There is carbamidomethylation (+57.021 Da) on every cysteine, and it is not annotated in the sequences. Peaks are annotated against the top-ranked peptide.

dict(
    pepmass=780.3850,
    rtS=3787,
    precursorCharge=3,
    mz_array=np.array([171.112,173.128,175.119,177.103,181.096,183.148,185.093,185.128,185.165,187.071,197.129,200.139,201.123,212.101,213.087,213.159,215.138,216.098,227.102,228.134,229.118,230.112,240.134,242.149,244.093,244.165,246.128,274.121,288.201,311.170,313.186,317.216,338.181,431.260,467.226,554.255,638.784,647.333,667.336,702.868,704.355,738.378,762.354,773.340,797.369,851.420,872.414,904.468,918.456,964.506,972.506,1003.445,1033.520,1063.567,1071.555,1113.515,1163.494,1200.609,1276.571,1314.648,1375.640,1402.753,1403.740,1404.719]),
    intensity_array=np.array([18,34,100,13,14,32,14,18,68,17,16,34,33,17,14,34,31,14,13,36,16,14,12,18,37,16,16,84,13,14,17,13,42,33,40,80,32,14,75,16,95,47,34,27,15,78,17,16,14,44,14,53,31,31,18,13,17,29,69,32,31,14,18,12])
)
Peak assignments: [(317.216, "y3 +GLK"), (431.260, "y4 +N"), (647.333, "y6 +TD"), (704.355, "y7 +G"), (851.420, "y8 +F"), (964.506, "y9 +L"), (1063.567, "y10 +V"), (918.456, "y17 2+"), (1033.520, "y19 2+ +MV"), (1113.515, "y20 2+ +C"), (274.121, "b2 +IC"), (1276.571, "b11"), (638.784, "b11 2+"), (1375.640, "b12 +V"), (1003.445, "b18-NH3 2+"), (246.128, "a2")]
Proposed peptides: {"ICMVGDRLDTDVLFGTDNGLK": 0.99}
Modified residues: only the fixed ones
Elemental formula: C99H163N27O34S2
Matched intensity: 33%
Bond coverage: 10 of 20
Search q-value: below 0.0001
Source protein: 2-phosphoglycolate phosphatase (PGP, B7S3Q2)
Position in protein: 251-271
Species: Phaeodactylum tricornutum
Precursor neutral mass: 2338.133 Da

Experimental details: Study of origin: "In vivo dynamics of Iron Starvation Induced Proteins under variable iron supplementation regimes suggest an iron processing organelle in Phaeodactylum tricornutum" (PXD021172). Organism of origin: Phaeodactylum tricornutum. The sample: material: cells. Protease used: trypsin. Tandem mass spectra were obtained on Q Exactive Plus.